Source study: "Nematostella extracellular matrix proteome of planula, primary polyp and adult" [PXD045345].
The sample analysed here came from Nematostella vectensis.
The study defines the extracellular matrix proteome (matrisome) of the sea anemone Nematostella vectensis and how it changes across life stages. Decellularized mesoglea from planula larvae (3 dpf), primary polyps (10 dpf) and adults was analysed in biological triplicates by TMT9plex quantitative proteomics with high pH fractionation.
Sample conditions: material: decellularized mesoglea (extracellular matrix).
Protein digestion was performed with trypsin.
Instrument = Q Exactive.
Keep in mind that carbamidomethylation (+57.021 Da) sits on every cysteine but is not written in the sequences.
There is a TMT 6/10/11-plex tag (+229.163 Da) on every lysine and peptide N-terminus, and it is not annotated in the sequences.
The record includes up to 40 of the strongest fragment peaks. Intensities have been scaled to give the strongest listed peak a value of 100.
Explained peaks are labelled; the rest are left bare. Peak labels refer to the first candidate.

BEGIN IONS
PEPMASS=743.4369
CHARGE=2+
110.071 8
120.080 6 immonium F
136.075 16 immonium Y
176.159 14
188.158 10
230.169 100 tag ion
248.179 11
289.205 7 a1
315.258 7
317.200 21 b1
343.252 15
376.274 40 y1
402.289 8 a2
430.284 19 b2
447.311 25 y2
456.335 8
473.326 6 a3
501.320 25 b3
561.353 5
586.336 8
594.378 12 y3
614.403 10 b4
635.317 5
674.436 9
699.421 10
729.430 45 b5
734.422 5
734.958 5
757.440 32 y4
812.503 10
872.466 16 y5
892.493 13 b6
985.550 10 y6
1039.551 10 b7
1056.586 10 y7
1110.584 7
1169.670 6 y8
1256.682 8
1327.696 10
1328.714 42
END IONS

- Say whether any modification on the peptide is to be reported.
  No reportable modification.

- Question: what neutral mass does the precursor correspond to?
  1484.859 Da [(m/z − 1.00728) × 2].

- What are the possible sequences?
  SLALDYFAK
Estimated confidence: 99%

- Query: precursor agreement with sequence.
  The error is -3.5 ppm, given a calculated m/z of 743.4395.

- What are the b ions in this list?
  b1, b2, b3, b4, b5, b6 and b7.

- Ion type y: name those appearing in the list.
  y1, y2, y3, y4, y5, y6, y7 and y8.